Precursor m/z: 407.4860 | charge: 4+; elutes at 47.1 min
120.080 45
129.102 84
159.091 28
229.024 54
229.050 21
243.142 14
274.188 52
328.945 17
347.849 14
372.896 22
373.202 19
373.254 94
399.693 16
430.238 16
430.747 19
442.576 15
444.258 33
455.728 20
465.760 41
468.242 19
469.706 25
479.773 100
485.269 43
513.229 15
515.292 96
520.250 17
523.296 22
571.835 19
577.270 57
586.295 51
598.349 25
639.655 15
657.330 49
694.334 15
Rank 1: KNLELAAVRGSDVRV
Confidence: very high
Alternatives: -
PTMs: none; Calculated monoisotopic mass: 1625.9213 Da; Mass error: -3.9 ppm; Bonds covered: 7 of 14; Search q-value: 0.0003; Organism: Homo sapiens; Measured neutral mass: 1625.915 Da; Order not fixed by the main ion series: K1-N2, L3-E4, V8-D12, R14-V15
Fragment assignments: {"y2": 274.188, "y3": 373.254, "y8²⁺": 444.258, "y9²⁺": 479.773, "y10²⁺": 515.292, "y11²⁺": 571.835, "b2": 243.142, "b4": 485.269, "b5": 598.349, "b4-NH3": 468.242}

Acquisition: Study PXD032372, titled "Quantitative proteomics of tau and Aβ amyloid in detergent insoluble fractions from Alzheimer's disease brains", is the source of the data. Species: Homo sapiens. Experimental condition: material: frontal cortex; clinical group: Alzheimer's disease. Proteins were digested with Lys-N. Instrument used: Orbitrap Eclipse. Fragmentation used: HCD.